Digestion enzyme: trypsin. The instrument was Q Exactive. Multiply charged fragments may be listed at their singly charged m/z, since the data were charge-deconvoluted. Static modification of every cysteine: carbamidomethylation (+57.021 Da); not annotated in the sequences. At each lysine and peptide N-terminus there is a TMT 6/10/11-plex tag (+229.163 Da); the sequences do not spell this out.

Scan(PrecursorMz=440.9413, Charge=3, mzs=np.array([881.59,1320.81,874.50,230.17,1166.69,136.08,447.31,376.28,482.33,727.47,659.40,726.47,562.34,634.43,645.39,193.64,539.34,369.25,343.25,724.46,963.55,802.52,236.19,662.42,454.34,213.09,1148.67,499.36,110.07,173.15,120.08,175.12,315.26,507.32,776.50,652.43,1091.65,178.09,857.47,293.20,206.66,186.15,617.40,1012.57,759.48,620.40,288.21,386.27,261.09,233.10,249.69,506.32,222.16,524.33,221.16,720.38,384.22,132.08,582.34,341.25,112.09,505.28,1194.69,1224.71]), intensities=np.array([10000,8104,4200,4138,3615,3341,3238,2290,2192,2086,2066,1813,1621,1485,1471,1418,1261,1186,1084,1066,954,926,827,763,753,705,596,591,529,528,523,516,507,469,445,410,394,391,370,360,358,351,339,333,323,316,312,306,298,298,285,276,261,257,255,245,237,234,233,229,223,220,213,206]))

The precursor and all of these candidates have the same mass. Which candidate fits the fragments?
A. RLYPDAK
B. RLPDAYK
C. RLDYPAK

RLYPDAK, listed as A. b and y ions matched to peaks: 10 for A, 5 for B and 6 for C.

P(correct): 99%
Ions assigned:
- 1320.81: prec
- 874.50: b5
- 230.17: whole tag
- 136.08: Imm-Y
- 447.31: y2
- 376.28: y1
- 482.33: b2-NH3
- 659.40: y4
- 562.34: y3
- 634.43: a3
- 645.39: b3-NH3
- 193.64: b1^2
- 662.42: b3
- 499.36: b2
- 857.47: b5-NH3
- 759.48: b4
- 386.27: b1
- 112.09: Imm-R-NH3